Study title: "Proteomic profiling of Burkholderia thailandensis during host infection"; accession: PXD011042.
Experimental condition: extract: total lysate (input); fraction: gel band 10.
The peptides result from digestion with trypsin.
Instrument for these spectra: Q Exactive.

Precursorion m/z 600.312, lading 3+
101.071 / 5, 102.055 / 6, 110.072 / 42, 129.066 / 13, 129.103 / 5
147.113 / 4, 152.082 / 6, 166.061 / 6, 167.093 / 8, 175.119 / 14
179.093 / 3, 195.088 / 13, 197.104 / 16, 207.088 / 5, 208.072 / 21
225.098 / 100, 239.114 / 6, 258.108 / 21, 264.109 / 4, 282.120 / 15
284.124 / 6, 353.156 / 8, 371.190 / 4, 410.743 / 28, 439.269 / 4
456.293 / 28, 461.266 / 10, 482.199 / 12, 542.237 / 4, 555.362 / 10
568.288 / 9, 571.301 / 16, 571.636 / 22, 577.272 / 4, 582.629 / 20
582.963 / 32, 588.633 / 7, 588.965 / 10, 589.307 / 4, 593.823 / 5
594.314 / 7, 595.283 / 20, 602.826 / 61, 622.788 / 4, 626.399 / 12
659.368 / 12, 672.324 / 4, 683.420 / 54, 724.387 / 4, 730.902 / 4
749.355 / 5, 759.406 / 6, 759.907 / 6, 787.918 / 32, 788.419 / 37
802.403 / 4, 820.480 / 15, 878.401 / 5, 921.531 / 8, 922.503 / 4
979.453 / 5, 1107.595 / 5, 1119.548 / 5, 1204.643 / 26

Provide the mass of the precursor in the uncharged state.
The m/z less the proton mass (1.00728), all multiplied by 3, is 1797.914 Da.

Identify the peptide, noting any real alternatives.
SHGAELPGETHGAVPLAR
Probability correct: 0.99

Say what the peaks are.
101.07 -> internal GA-CO; 102.06 -> immonium E; 110.07 -> immonium H; 129.07 -> internal GA; 167.09 -> internal HG-CO; 175.12 -> y1; 195.09 -> internal HG; 197.10 -> a2; 207.09 -> b2-H2O; 225.10 -> b2; 239.11 -> internal TH; 258.11 -> internal GAE; 264.11 -> b3-H2O; 282.12 -> b3; 284.12 -> internal PGE; 353.16 -> b4; 371.19 -> internal GAEL; 410.74 -> y8(2+); 439.27 -> y4-NH3; 456.29 -> y4; 461.27 -> y9(2+); 482.20 -> b5; 555.36 -> y5; 571.30 -> y17(3+); 571.64 -> y17(3+) iso1; 577.27 -> b6-H2O; 593.82 -> y12-H2O(2+); 594.31 -> parent-H2O(3+); 595.28 -> b6; 602.83 -> y12(2+); 622.79 -> b13(2+); 626.40 -> y6; 659.37 -> y13(2+); 672.32 -> b14(2+); 683.42 -> y7; 749.36 -> b8; 759.41 -> y15(2+); 759.91 -> y15(2+) iso1; 787.92 -> y16(2+); 788.42 -> y16(2+) iso1; 820.48 -> y8; 878.40 -> b9; 921.53 -> y9; 979.45 -> b10; 1107.60 -> y11; 1204.64 -> y12